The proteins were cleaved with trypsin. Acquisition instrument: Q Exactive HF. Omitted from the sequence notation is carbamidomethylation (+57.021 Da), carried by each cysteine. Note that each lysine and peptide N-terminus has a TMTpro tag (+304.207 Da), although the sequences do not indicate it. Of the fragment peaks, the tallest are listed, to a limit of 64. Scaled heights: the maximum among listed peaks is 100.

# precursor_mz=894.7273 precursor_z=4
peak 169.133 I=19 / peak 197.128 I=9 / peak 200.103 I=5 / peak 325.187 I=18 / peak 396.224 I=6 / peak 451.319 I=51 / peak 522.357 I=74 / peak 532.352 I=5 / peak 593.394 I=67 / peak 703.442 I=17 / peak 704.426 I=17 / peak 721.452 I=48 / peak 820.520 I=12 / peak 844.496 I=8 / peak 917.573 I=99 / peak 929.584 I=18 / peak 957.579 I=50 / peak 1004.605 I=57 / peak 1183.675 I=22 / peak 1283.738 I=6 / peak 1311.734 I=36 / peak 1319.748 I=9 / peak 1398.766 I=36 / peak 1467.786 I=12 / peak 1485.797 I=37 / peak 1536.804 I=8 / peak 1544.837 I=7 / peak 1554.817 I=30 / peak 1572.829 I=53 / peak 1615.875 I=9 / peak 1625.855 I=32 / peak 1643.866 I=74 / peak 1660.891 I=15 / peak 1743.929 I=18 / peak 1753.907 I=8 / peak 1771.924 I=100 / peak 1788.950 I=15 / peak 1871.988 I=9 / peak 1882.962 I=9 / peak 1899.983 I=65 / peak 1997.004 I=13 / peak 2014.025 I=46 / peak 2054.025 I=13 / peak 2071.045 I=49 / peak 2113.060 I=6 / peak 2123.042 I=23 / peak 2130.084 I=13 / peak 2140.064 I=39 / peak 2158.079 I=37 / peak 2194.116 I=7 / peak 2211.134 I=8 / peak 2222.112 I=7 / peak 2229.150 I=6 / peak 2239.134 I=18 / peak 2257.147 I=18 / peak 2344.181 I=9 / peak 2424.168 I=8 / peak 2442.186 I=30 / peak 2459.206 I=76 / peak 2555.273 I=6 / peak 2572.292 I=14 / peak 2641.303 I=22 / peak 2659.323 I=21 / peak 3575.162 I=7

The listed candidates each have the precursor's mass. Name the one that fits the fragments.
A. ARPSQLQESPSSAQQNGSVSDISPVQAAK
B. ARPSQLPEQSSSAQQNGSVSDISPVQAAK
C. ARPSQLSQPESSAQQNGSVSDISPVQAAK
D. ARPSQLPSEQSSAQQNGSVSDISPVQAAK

B.

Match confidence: 99%
Ions assigned: {"169.133": "int PV-CO", "197.128": "int PV", "200.103": "int AQ", "325.187": "int PVQ", "396.224": "int PVQA", "451.319": "y1", "522.357": "y2", "532.352": "b2", "593.394": "y3", "703.442": "y4-H2O", "704.426": "y4-NH3", "721.452": "y4", "820.520": "y5", "844.496": "b5", "917.573": "y6", "929.584": "a6", "957.579": "b6", "1004.605": "y7", "1183.675": "b8", "1283.738": "a9", "1311.734": "b9", "1319.748": "y10", "1398.766": "b10", "1467.786": "b11-H2O", "1485.797": "b11", "1544.837": "a12", "1554.817": "b12-H2O", "1572.829": "b12", "1615.875": "a13", "1625.855": "b13-H2O", "1643.866": "b13", "1743.929": "a14", "1753.907": "b14-H2O", "1771.924": "b14", "1871.988": "a15", "1882.962": "b15-NH3", "1899.983": "b15", "1997.004": "b16-NH3", "2014.025": "b16", "2054.025": "b17-NH3", "2071.045": "b17", "2130.084": "a18", "2140.064": "b18-H2O", "2158.079": "b18", "2229.150": "a19", "2239.134": "b19-H2O", "2257.147": "b19", "2344.181": "b20", "2442.186": "b21-NH3", "2459.206": "b21", "2555.273": "b22-NH3", "2572.292": "b22", "2641.303": "b23-H2O", "2659.323": "b23"}